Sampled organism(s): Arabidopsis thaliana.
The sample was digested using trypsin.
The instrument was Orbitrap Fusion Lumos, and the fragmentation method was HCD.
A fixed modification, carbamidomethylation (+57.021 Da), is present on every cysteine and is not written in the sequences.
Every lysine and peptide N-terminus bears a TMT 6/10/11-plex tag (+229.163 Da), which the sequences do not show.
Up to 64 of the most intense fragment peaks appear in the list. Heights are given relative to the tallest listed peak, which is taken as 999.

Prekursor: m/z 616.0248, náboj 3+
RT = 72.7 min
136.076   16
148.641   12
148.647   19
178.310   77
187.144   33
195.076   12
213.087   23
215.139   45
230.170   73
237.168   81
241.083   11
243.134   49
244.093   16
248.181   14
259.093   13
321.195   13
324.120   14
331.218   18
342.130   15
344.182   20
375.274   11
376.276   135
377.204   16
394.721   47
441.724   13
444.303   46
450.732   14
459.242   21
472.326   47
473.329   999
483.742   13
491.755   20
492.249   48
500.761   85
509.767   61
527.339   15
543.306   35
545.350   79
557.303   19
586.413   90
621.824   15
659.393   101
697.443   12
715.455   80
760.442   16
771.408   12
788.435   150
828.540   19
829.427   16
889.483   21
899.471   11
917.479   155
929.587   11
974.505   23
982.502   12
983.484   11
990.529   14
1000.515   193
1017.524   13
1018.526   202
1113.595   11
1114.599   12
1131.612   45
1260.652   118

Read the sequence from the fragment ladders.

A neutral mass of 1845.053 Da follows from the precursor at m/z 616.0248 with charge 3+.

The y series goes from the C-terminus, and its starting value is water plus a proton (19.018):
y1 376.276: +357.258 = K(+229.16)
y2 473.329: +97.053 = P
y3 586.413: +113.084 = L/I
y4 715.455: +129.042 = E
y5 828.540: +113.085 = L/I
y6 929.587: +101.047 = T
The whole peptide (MH+) lies 916.47 above the last y ion, matching a gap, not read here

b series, N-terminal end first, starting from the mass of a proton (1.007):
b1 331.218: +330.211 = T with the terminal +229.16
b2 444.303: +113.085 = L/I
b3 545.350: +101.047 = T
b4 659.393: +114.043 = N
b5 788.435: +129.042 = E
b6 917.479: +129.044 = E
b7 1018.526: +101.047 = T
b8 1131.612: +113.086 = L/I
b9 1260.652: +129.040 = E
From the end of the b ladder to the whole peptide (MH+, less water): 567.40 = a gap, not read here

The match is the peptide TLTNEETLEIPK. Its calculated mass is 1845.050 Da. Caveat: nothing in these steps tells L from I.

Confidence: near certain, 99%
What each peak is: 376.276 (y1), 473.329 (y2), 237.168 (y2++), 586.413 (y3), 715.455 (y4), 828.540 (y5), 929.587 (y6), 331.218 (b1), 444.303 (b2), 545.350 (b3), 659.393 (b4), 788.435 (b5), 917.479 (b6), 1018.526 (b7), 1131.612 (b8), 1260.652 (b9), 697.443 (y4-H2O), 527.339 (b3-H2O), 771.408 (b5-NH3), 899.471 (b6-H2O), 1000.515 (b7-H2O), 1113.595 (b8-H2O), 760.442 (a5), 889.483 (a6), 990.529 (a7), 187.144 (int LT-CO), 215.139 (int LT), 241.083 (int EE-H2O), 243.134 (int LE), 244.093 (int NE), 259.093 (int EE), 344.182 (int ETL), 230.170 (whole tag), 1114.599 (b8-H2O iso1)